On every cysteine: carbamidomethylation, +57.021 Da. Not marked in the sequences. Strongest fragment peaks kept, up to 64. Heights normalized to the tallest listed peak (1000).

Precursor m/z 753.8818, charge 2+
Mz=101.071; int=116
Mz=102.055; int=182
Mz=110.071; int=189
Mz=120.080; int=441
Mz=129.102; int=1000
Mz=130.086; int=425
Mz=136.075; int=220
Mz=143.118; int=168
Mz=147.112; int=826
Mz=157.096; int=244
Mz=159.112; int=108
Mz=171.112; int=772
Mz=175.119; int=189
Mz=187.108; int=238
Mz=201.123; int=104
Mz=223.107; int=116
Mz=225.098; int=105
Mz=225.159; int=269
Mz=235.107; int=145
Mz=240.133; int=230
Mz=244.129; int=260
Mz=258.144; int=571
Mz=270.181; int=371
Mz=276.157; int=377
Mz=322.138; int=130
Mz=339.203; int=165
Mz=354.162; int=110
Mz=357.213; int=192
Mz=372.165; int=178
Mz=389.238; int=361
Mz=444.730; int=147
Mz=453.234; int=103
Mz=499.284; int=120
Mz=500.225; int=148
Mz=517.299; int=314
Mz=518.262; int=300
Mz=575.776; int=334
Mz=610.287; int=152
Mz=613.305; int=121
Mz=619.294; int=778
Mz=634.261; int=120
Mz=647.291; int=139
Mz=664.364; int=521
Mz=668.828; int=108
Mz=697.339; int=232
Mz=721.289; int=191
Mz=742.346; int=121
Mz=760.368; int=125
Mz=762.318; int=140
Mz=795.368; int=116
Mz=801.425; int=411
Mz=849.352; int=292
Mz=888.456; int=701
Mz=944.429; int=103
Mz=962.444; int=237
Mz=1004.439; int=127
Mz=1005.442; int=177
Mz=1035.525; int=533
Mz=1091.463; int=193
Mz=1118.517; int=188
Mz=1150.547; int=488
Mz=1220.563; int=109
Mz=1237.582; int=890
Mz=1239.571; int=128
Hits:
1) LGVSN(deam)FSHFQIEK (0.99)
Modified residues: deamidation on N5 | Monoisotopic mass: 1505.7514 Da | Precursor error: -1.6 ppm | Intensity explained: 79% | Protein: Aldo-keto reductase family 1 member B10 (AKR1B10, O60218) | Organism: Homo sapiens | Measured neutral mass: 1505.749 Da | Order not shown by the fragments: none
What each peak is: y1-H2O+ at 129.102, y10+ at 1237.582, y1+ at 147.112, y10++ at 619.294, b2+ at 171.112, y7+ at 888.456, y2-H2O+ at 258.144, y8+ at 1035.525, y5+ at 664.364, y9+ at 1150.547, Imm-F at 120.080, y1-NH3+ at 130.086, y6+ at 801.425, y2+ at 276.157, b3+ at 270.181, y3+ at 389.238, y9++ at 575.776, y4+ at 517.299, y8++ at 518.262, GVS internal at 244.129, GV internal at 157.096, VS internal at 187.108, y12++ at 697.339, b4+ at 357.213, Imm-H at 110.071, b10+ at 1118.517, Imm-E at 102.055, FSH internal at 372.165, a2+ at 143.118, b4-H2O+ at 339.203, y10-H2O++ at 610.287, SHFQ internal at 500.225, y7++ at 444.730, FS internal at 235.107, y4-H2O+ at 499.284, Imm-Q at 101.071, y10-NH3+ at 1220.563, VS-CO internal at 159.112, y11++ at 668.828, SH internal at 225.098

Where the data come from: The sample was obtained from Homo sapiens. Conditions of this sample: run type: fraction series; strain: HCCLM3; material: cells; health: hepatocellular carcinoma; method: Q Exactive, data-dependent LC-MS/MS. Fragmentation used: HCD.